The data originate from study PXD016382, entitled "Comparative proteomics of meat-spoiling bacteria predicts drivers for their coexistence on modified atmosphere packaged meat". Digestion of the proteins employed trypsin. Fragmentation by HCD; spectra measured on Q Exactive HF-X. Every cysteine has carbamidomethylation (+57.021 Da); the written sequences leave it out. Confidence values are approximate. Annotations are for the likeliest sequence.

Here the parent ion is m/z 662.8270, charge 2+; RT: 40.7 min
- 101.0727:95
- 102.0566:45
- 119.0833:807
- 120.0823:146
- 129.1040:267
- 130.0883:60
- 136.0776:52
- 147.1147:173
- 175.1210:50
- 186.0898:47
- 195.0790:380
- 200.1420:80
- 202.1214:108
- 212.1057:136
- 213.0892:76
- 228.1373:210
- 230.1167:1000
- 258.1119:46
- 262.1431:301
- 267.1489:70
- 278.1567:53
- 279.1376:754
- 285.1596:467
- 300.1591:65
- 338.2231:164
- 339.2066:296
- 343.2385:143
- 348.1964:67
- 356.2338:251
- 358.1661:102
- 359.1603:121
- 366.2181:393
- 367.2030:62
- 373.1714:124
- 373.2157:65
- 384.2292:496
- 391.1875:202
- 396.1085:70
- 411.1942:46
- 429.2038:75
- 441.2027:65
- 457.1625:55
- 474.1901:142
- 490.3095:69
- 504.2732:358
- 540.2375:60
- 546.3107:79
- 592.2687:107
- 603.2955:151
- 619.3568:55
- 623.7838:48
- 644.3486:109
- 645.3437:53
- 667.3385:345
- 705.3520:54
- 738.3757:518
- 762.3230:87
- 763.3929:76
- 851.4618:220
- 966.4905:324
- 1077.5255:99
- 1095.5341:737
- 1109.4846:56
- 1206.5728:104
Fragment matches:
- 147.1147: y1 +K
- 262.1431: y2 +D
- 391.1875: y3 +E
- 504.2732: y4 +L
- 667.3385: y5 +Y
- 738.3757: y6 +A
- 851.4618: y7 +I
- 966.4905: y8 +D
- 1095.5341: y9 +E
- 230.1167: b2 +TQ
- 359.1603: b3 +E
- 474.1901: b4 +D
- 129.1040: y1-H2O
- 130.0883: y1-NH3
- 1077.5255: y9-H2O
- 1206.5728: y10-NH3
- 603.2955: y10-H2O^2+
- 212.1057: b2-H2O
- 213.0892: b2-NH3
- 457.1625: b4-NH3
- 202.1214: a2
- 258.1119: QE internal
- 300.1591: DIA internal
- 348.1964: IAY internal
- 358.1661: EDI internal
- 429.2038: EDIA internal
- 101.0727: Q immonium
- 102.0566: E immonium
- 136.0776: Y immonium
Call: TQEDIAYLEDK (confidence 99%)
Modifications: none | Chemical formula: C57H89N13O23 | Precursor mass error: +15.1 ppm | Backbone bonds with an ion: 9 of 10 | Protein: ATPase involved in DNA repair (MX635_02525, A0AAW8R6K5) | Residues: 484-494 | Organism: Carnobacterium divergens | Measured neutral mass: 1323.639 Da | Order not fixed by the main ion series: T1-Q2